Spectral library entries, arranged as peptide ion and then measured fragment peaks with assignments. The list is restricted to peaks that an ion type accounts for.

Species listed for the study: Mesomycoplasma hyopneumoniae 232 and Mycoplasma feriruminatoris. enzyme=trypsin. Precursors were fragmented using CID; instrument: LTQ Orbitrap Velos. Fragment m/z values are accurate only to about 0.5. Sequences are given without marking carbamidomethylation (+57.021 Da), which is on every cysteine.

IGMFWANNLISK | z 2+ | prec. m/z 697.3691
1280.81(91) [y11+]
1161.66(46) [b10+ M+1]
1160.66(94) [b10+]
1144.63(50) [b10-NH3+ M+1]
1143.53(100) [b10-NH3+]
1093.65(170) [y9+ M+1]
1092.62(335) [y9+]
1047.58(65) [b9+]
1030.58(49) [b9-NH3+]
946.58(366) [y8+ M+1]
945.58(937) [y8+]
917.53(50) [b8-NH3+]
760.50(285) [y7+ M+1]
759.47(1000) [y7+]
671.42(54) [y6-NH3+]
636.42(67) [b5+ M+1]
635.27(186) [b5+]
612.51(65) [y10++]
607.43(92) [a5+]
574.49(110) [y5+]
546.98(135) [y9++]
460.29(58) [y4+]
449.32(55) [b4+]
421.26(124) [a4+]
347.22(78) [y3+]
302.21(69) [b3+]
234.12(88) [y2+]
Chance of being right: 99%

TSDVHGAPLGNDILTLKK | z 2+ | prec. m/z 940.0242
1604.88(83) [b16+]
1476.90(73) [y14+]
1390.74(69) [b14+]
1340.86(292) [y13+ M+1]
1339.79(422) [y13+]
1283.90(115) [y12+ M+1]
1282.73(164) [y12+]
1212.73(470) [y11+ M+1]
1211.74(1000) [y11+]
1193.70(96) [y11-H2O+]
1165.61(74) [b12+ M+1]
1164.49(134) [b12+]
1002.63(63) [y9+ M+1]
1001.62(97) [y9+]
878.42(106) [b9+]
788.61(248) [y15++]
779.59(58) [y15-H2O++]
739.10(339) [y14++]
716.59(58) [y6+ M+1]
715.39(130) [y6+]
669.32(90) [b7+ M+1]
668.26(440) [b7+]
650.21(105) [b7-H2O+]
640.29(92) [a7+]
597.25(129) [b6+]
569.25(70) [a6+]
540.18(107) [b5+]
522.17(67) [b5-H2O+]
512.20(67) [a5+]
Chance of being right: 90%

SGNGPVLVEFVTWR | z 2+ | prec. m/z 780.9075
1302.76(106) [y11+]
1246.76(80) [y10+ M+1]
1245.77(192) [y10+]
1099.69(103) [b11+]
1050.56(233) [y8+ M+1]
1049.59(564) [y8+]
983.68(72) [b10-NH3+]
937.53(247) [y7+ M+1]
936.52(1000) [y7+]
838.43(180) [y6+ M+1]
837.46(915) [y6+]
835.40(64) [b9-H2O+]
709.45(84) [y5+ M+1]
708.39(412) [y5+]
707.39(180) [b8-NH3+]
706.37(130) [b8-H2O+]
652.00(174) [y11++]
623.33(196) [y10++]
608.32(167) [b7-NH3+]
607.34(129) [b7-H2O+]
561.34(133) [y4+]
495.23(75) [b6-NH3+]
494.20(69) [b6-H2O+]
462.22(331) [y3+]
361.22(65) [y2+]
Chance of being right: 90%